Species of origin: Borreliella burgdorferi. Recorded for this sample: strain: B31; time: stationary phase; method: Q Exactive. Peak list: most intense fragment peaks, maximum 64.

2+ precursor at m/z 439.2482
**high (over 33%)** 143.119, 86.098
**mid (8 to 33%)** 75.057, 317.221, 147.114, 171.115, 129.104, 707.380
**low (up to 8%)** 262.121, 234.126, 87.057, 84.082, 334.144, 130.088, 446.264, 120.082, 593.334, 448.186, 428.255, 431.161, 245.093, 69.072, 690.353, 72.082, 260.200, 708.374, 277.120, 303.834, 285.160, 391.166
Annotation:
a1	143.12
imm L/I	86.10
y1	147.11
b1	171.12
y1-H2O	129.10
y6	707.38
int(NF)	262.12
int(NF-CO)	234.13
imm N	87.06
imm K-NH3	84.08
int(FN[Deamidated]A)	334.14
y1-NH3	130.09
y4	446.26
imm F	120.08
y5	593.33
int(NFN[Deamidated]A)	448.19
y4-H2O	428.26
y6-NH3	690.35
y2	260.20
y6 isotope	708.37
b2	285.16
First choice: [Acetyl]-KNFN[Deamidated]ALK, probability 99%
Formula: C40H64N10O12 | Calculated monoisotopic mass: 876.4705 Da | Error: +12.9 ppm | Stretches of unproven order: N4-A5